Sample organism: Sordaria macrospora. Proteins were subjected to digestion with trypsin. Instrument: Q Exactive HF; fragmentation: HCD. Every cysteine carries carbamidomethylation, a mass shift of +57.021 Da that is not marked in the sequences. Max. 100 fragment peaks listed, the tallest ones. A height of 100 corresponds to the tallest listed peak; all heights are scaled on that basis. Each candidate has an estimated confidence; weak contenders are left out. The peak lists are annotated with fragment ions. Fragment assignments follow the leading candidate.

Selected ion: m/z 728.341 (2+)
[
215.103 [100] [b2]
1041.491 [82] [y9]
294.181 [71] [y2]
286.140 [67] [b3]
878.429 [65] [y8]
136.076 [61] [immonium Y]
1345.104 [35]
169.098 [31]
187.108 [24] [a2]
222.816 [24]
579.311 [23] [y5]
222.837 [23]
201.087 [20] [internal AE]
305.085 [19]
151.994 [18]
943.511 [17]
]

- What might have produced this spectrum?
  VDAEYGNQGLDFK
Assignment confidence: high